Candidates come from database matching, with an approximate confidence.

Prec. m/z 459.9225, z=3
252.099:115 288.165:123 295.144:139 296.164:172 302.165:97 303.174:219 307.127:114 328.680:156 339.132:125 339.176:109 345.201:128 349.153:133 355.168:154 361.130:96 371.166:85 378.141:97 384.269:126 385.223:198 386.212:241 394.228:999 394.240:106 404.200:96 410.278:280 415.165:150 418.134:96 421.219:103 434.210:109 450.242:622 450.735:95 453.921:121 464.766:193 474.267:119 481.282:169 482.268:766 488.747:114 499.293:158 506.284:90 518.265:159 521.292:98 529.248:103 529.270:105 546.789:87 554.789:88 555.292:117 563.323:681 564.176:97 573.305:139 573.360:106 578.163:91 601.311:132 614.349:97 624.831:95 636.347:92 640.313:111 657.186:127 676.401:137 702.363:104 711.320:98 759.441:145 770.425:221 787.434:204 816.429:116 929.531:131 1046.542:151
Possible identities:
1. IRPDHT[-18.0106]LLFQR [highly likely]
Modifications: dehydration on T6
Molecular formula: C63H100N20O15
Calculated mass: 1376.7677 Da
Bond coverage: 7 of 10
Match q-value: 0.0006
Order not shown by the fragments: I1-R2, P3-D4, Q10-R11
Identified fragments:
252.099 115 ?
288.165 123 ?
295.144 139 ?
296.164 172 ?
302.165 97 ?
303.174 219 y(2)
307.127 114 ?
328.680 156 ?
339.132 125 ?
339.176 109 ?
345.201 128 ?
349.153 133 ?
355.168 154 ?
361.130 96 ?
371.166 85 ?
378.141 97 ?
384.269 126 ?
385.223 198 ?
386.212 241 ?
394.228 999 ?
394.240 106 ?
404.200 96 ?
410.278 280 ?
415.165 150 ?
418.134 96 ?
421.219 103 ?
434.210 109 ?
450.242 622 y(3)
450.735 95 ?
453.921 121 precursor-H2O 3+
464.766 193 b(8) 2+
474.267 119 ?
481.282 169 ?
482.268 766 b(4)
488.747 114 ?
499.293 158 ?
506.284 90 ?
518.265 159 ?
521.292 98 ?
529.248 103 ?
529.270 105 ?
546.789 87 ?
554.789 88 y(9) 2+
555.292 117 y(9) 2+ isotope
563.323 681 y(4)
564.176 97 ?
573.305 139 ?
573.360 106 ?
578.163 91 ?
601.311 132 b(5)-H2O
614.349 97 ?
624.831 95 ?
636.347 92 ?
640.313 111 ?
657.186 127 ?
676.401 137 y(5)
702.363 104 b(6)
711.320 98 ?
759.441 145 y(6)
770.425 221 ?
787.434 204 ?
816.429 116 ?
929.531 131 ?
1046.542 151 ?

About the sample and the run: The study asks how antifreeze protein III (AFP III) protects cynomolgus macaque sperm during cryopreservation. Sperm proteomes of three groups were compared: fresh sperm, sperm frozen-thawed without AFP III, and sperm frozen-thawed with 0.1 µg/ml AFP III. Proteins were proteolysed with trypsin. For these measurements the instrument was timsTOF Pro.